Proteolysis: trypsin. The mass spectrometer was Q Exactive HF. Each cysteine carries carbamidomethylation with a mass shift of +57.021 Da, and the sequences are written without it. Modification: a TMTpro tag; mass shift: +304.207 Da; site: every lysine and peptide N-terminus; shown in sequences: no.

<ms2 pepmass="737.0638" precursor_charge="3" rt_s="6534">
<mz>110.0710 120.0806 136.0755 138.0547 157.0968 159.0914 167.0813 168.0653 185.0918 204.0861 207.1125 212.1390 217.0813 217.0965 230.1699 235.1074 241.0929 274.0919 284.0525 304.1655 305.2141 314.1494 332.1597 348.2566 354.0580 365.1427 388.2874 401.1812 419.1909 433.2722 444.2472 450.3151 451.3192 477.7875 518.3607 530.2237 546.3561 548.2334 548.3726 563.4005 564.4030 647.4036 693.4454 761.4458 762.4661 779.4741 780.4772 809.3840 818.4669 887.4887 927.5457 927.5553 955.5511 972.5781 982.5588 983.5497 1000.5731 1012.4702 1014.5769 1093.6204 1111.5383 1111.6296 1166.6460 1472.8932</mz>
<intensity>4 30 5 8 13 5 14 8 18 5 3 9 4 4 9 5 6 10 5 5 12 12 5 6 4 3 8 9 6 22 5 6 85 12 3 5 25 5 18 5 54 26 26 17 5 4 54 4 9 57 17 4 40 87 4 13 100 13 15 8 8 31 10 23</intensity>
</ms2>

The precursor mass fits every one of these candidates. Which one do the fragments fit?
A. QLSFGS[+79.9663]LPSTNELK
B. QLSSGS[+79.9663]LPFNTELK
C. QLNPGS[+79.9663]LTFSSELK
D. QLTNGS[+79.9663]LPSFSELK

It is D, QLTNGS[+79.9663]LPSFSELK.

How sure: confident, 99%
Annotation:
120.0806  imm(F)
157.0968  int(PS-CO)
167.0813  int(PS-H2O)
185.0918  int(PS)
207.1125  int(SF-CO)
217.0813  int(SE)
217.0965  int(SF-H2O)
235.1074  int(SF)
305.2141  intact tag
314.1494  int(PSF-H2O)
332.1597  int(PSF)
419.1909  int(PSFS)
433.2722  b1
451.3192  y1
518.3607  a2
546.3561  b2
548.2334  int(PSFSE)
564.4030  y2
647.4036  b3
693.4454  y3
761.4458  b4
762.4661  y4-H2O
780.4772  y4
818.4669  b5
887.4887  b6-H3PO4
927.5457  y5
1000.5731  b7-H3PO4
1014.5769  y6
1093.6204  y7-H2O
1111.6296  y7